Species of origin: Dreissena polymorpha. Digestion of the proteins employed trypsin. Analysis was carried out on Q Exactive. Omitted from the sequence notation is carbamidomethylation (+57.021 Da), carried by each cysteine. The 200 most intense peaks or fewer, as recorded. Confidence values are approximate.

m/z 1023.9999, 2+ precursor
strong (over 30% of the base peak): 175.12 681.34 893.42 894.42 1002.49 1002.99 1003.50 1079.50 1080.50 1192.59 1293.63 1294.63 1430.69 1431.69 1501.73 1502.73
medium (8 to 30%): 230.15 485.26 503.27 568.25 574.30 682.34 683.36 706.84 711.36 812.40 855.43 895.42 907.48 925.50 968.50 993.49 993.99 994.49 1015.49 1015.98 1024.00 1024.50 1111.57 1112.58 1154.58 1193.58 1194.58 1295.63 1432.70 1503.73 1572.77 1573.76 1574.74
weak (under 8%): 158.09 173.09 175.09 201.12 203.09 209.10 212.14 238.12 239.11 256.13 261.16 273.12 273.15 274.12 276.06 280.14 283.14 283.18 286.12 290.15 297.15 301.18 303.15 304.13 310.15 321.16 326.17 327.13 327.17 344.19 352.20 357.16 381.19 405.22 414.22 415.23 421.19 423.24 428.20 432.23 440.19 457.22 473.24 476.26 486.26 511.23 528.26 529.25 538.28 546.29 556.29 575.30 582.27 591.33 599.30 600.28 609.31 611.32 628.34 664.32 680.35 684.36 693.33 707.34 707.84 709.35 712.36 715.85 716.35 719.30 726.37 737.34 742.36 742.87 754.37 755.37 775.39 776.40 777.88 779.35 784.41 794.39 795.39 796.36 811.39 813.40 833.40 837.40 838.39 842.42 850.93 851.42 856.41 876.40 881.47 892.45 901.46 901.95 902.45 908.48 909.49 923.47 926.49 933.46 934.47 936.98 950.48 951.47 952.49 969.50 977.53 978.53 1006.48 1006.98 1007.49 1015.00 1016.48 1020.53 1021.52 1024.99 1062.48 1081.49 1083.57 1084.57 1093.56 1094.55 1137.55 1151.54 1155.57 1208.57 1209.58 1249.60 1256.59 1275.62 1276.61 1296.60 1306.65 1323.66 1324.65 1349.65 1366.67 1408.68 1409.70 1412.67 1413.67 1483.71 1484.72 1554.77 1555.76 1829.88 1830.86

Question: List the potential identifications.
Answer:
1. MATK[+43.0058]AAHTLWPDLFMDR | probable

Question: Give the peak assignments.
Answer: 158.09 = y1-NH3 | 173.09 = internal AT | 175.09 = a2 | 175.12 = y1 | 203.09 = b2 | 209.10 = internal AH | 239.11 = internal HT | 261.16 = internal LF | 273.12 = y2-NH3 | 273.15 = internal TK[+43.0058] | 274.12 = y2-NH3 isotope | 280.14 = internal AAH | 286.12 = b3-H2O | 290.15 = y2 | 304.13 = b3 | 310.15 = internal AHT | 326.17 = internal PDL | 344.19 = internal ATK[+43.0058] | 352.20 = internal HTL | 381.19 = internal AAHT | 415.23 = internal ATK[+43.0058]A | 421.19 = y3 | 423.24 = internal AHTL | 457.22 = b4-H2O | 473.24 = internal PDLF | 528.26 = b5-H2O | 529.25 = b5-NH3 | 538.28 = internal HTLW | 568.25 = y4 | 599.30 = b6-H2O | 600.28 = b6-NH3 | 681.34 = y5 | 682.34 = y5 isotope | 706.84 = y11-H2O++ | 707.34 = y11-H2O++ isotope | 707.84 = y11-H2O++ 2nd isotope | 715.85 = y11++ | 716.35 = y11++ isotope | 719.30 = internal PDLFMD | 726.37 = a7 | 737.34 = b7-NH3 | 742.36 = y12-H2O++ | 742.87 = y12-H2O++ isotope | 754.37 = b7 | 777.88 = y13-H2O++ | 779.35 = y6-NH3 | 796.36 = y6 | 837.40 = b8-H2O | 838.39 = b8-NH3 | 876.40 = y7-NH3 | 893.42 = y7 | 894.42 = y7 isotope | 895.42 = y7 2nd isotope | 950.48 = b9-H2O | 951.47 = b9-NH3 | 968.50 = b9 | 969.50 = b9 isotope | 1015.00 = precursor-H2O++ | 1015.49 = precursor-NH3++ | 1024.00 = precursor++ | 1024.50 = precursor++ isotope | 1024.99 = precursor++ 2nd isotope | 1062.48 = y8-NH3 | 1079.50 = y8 | 1080.50 = y8 isotope | 1137.55 = b10-NH3 | 1154.58 = b10 | 1192.59 = y9 | 1193.58 = y9 isotope | 1194.58 = y9 2nd isotope | 1275.62 = y10-H2O | 1276.61 = y10-H2O isotope | 1293.63 = y10 | 1294.63 = y10 isotope | 1295.63 = y10 2nd isotope | 1366.67 = b12 | 1412.67 = y11-H2O | 1413.67 = y11-H2O isotope | 1430.69 = y11 | 1431.69 = y11 isotope | 1432.70 = y11 2nd isotope | 1483.71 = y12-H2O | 1484.72 = y12-H2O isotope | 1501.73 = y12 | 1502.73 = y12 isotope | 1503.73 = y12 2nd isotope | 1554.77 = y13-H2O | 1572.77 = y13 | 1573.76 = y13 isotope